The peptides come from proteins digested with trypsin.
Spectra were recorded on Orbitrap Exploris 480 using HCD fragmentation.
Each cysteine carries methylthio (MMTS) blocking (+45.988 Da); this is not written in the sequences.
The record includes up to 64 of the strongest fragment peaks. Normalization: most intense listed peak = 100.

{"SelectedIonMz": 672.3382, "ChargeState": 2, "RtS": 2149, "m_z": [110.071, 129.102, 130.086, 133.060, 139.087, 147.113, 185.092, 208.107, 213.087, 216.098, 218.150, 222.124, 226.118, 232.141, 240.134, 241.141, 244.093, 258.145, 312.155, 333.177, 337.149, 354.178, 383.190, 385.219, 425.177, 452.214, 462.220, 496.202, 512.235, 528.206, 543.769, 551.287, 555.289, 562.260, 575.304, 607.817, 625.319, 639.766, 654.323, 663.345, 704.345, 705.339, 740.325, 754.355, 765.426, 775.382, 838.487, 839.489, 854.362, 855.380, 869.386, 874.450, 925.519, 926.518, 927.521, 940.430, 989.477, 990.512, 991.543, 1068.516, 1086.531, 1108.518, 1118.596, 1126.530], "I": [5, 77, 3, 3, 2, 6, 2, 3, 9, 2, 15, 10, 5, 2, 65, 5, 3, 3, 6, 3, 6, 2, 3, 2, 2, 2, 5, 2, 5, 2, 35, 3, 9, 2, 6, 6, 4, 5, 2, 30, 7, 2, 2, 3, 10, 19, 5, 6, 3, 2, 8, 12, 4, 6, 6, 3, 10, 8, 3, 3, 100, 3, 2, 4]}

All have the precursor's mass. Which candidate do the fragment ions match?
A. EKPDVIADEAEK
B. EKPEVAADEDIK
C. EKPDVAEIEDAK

Chosen: C (EKPDVAEIEDAK). Match counts for b and y ions: 9 for A, 6 for B and 14 for C.

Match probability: 0.99
Labelled peaks: 147.113 [y(1)]; 218.150 [y(2)]; 333.177 [y(3)]; 462.220 [y(4)]; 575.304 [y(5)]; 704.345 [y(6)]; 775.382 [y(7)]; 874.450 [y(8)]; 989.477 [y(9)]; 1086.531 [y(10)]; 543.769 [y(10) 2+]; 607.817 [y(11) 2+]; 258.145 [b(2)]; 1126.530 [b(10)]; 129.102 [y(1)-H2O]; 130.086 [y(1)-NH3]; 1068.516 [y(10)-H2O]; 240.134 [b(2)-H2O]; 452.214 [b(4)-H2O]; 551.287 [b(5)-H2O]; 312.155 [b(6)-NH3 2+]; 1108.518 [b(10)-H2O]; 185.092 [internal-PD-CO]; 213.087 [internal-PD]; 383.190 [internal-PDVA]; 512.235 [internal-PDVAE]; 625.319 [internal-PDVAEI]